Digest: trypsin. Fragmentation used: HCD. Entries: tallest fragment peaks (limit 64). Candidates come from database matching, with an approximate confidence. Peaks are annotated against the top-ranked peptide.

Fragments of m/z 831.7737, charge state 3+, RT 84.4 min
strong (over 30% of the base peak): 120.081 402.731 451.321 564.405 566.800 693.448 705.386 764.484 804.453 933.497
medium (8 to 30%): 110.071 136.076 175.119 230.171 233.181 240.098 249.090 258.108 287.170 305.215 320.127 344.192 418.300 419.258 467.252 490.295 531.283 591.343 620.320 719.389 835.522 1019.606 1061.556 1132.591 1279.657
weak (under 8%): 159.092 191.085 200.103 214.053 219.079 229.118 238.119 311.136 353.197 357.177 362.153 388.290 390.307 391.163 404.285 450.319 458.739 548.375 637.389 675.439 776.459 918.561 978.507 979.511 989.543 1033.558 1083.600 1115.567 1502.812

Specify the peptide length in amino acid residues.
Residue count: 17.

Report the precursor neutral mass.
Applying (m/z − 1.00728) × 3 yields 2492.299 Da.

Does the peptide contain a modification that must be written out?
Yes. Modification(s): a TMTpro tag on the N-terminus, oxidation on M12 and a TMTpro tag on K17.

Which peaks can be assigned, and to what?
451.321 y1; 564.405 y2; 693.448 y3; 764.484 y4; 835.522 y5; 1083.600 y7; 419.258 b1; 490.295 b2; 591.343 b3; 705.386 b4; 804.453 b5; 933.497 b6; 1061.556 b7; 1132.591 b8; 1279.657 b9; 675.439 y3-18; 918.561 y6-64; 1019.606 y7-64; 1115.567 b8-17; 776.459 a5; 1033.558 a7; 191.085 M[Oxidation]A-28 internal; 200.103 QA internal; 219.079 M[Oxidation]A internal; 229.118 VE internal; 240.098 EQ-18 internal; 249.090 TM[Oxidation] internal; 258.108 EQ internal; 320.127 TM[Oxidation]A internal; 357.177 VEQ internal; 391.163 TM[Oxidation]AA internal; 120.081 imm F; 305.215 cleaved tag

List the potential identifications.
1. [TMTpro]-NATNVEQAFMTM[Oxidation]AAEIK[TMTpro] (fairly high, 90%)
2. [TMTpro]-NATNVEQAFM[Oxidation]TMAAEIK[TMTpro] (very low, 5%)

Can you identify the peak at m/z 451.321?
The peak at m/z 451.321 is the ion y1, which here means the last residue (K), charge 1+.

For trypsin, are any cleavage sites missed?
None.